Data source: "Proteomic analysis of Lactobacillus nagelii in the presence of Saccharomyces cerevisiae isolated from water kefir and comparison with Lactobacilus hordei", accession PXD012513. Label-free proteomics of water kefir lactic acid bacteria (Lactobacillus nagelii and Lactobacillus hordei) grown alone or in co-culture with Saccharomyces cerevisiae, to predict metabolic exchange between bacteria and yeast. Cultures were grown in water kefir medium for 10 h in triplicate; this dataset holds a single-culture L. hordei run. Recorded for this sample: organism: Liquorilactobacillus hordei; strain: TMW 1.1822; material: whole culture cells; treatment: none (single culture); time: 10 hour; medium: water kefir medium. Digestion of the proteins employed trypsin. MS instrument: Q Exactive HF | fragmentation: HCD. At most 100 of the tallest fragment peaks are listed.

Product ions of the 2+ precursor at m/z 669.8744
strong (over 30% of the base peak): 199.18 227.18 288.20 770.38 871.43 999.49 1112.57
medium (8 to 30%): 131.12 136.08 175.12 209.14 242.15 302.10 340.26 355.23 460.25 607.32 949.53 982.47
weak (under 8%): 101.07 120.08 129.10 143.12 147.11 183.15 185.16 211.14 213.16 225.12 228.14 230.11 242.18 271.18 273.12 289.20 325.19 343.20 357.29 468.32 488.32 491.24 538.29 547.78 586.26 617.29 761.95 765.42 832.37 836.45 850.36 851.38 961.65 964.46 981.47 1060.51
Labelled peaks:
- b2, 227.18
- a2, 199.18
- y2, 288.20
- y7, 871.43
- y9, 1112.57
- y8, 999.49
- y6, 770.38
- y5, 607.32
- internal-LQ, 242.15
- y4, 460.25
- b3, 340.26
- y1, 175.12
- internal-LLQ, 355.23
- immonium Y, 136.08
- y8-H2O, 981.47
- internal-LQT, 343.20
- y9-H2O^2, 547.78
- y8-H2O^2, 491.24
- immonium Q, 101.07
- internal-QT, 230.11
- immonium F, 120.08
- b4, 468.32
- internal-LQT-H2O, 325.19
- y2-NH3, 271.18
Interpretation: ILLQTYFGDIR
P(correct): 99%
Modifications: none
Molecular formula: C63H99N15O17
Monoisotopic mass: 1337.7343 Da
Cleavages seen: 8 of 10
Source protein: 5-methyltetrahydropteroyltriglutamate--homocysteine methyltransferase (metE, A0A3S6QP31)
Neutral mass: 1337.734 Da
Order not shown by the fragments: G8-D9
Apparently also in the isolation window: GYEHVYTPILANLDLYK (3+, m/z 670.35): y1 147.11, y4 538.29, b5 586.26, y6 765.42, y7 836.45, y8 949.53, b9 1060.51